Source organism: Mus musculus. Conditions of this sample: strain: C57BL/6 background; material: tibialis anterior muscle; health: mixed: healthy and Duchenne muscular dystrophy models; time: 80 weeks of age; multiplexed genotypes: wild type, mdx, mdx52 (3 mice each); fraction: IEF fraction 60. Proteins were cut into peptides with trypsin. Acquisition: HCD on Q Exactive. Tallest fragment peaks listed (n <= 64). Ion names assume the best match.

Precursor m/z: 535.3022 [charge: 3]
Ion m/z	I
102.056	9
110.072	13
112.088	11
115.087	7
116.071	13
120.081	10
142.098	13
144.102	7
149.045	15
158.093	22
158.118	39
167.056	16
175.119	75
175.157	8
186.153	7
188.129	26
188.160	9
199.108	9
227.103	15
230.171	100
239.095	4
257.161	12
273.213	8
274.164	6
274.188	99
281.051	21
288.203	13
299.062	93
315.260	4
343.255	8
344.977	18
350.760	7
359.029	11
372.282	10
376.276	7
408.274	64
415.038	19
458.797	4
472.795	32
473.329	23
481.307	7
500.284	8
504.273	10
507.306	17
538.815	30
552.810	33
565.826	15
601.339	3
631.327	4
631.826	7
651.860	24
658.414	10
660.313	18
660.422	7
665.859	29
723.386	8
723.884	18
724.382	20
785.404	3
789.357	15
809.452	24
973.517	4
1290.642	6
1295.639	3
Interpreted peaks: 230.171: tag ion | 274.188: y2 | 175.119: y1 | 408.274: b3++ | 552.810: b5++ | 472.795: b4++ | 665.859: b7++ | 158.093: y1-NH3 | 660.313: y5 | 789.357: y6 | 257.161: y2-NH3 | 112.088: imm R-NH3 | 102.056: imm E | 500.284: y4 | 343.255: b1 | 350.760: b2++ | 315.260: a1 | 631.327: y8++ | 601.339: b6++
Top hit: [TMT6plex]-LK[TMT6plex]DEC[Carbamidomethyl]PEVR
Reliability: confident
Modified residues: a TMT 6/10/11-plex tag on the N-terminus, a TMT 6/10/11-plex tag on K2 and carbamidomethylation on C5; Mass error: +2.6 ppm; Explained intensity: 46%; Bond coverage: 8 of 8; Cleavage: one end was not made by the enzyme; Residues the ladder does not order: none